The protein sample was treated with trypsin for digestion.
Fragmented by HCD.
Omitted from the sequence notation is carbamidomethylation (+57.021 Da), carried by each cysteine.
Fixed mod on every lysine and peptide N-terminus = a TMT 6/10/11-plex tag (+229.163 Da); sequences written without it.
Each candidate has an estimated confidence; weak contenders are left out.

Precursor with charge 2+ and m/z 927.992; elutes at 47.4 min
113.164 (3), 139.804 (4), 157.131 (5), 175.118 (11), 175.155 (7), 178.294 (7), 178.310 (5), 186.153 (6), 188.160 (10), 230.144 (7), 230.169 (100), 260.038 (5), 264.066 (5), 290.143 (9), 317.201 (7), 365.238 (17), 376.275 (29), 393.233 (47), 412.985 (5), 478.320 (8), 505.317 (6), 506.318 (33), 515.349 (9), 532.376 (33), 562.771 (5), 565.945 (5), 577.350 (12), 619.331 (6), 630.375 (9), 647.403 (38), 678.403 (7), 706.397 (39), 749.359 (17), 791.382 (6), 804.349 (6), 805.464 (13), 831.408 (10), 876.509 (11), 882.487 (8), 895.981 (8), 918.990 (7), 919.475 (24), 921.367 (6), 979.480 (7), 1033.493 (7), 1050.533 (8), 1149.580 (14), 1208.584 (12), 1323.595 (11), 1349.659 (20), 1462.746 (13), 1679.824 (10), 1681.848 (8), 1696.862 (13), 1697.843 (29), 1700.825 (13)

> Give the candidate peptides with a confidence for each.
#1 YLAEVACGDDRK	firm

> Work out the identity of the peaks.
intact tag at 230.169, b1 at 393.233, b4 at 706.397, y3 at 647.403, y2 at 532.376, b2 at 506.318, y1 at 376.275, precursor-NH3^2 at 919.475, y10 at 1349.659, a1 at 365.238, y8 at 1149.580, y11 at 1462.746, b5 at 805.464, b9 at 1208.584, b3 at 577.350, b10 at 1323.595, b6 at 876.509, y3-NH3 at 630.375, y2-NH3 at 515.349, a2 at 478.320, y7 at 1050.533, a4 at 678.403, y6 at 979.480, y7-NH3 at 1033.493, precursor-H2O^2 at 918.990

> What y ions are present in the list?
y1, y2, y3, y6, y7, y8, y10 and y11.

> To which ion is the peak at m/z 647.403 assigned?
You are looking at y3 at m/z 647.403, which corresponds to the last 3 residues (DRK), charge 1+.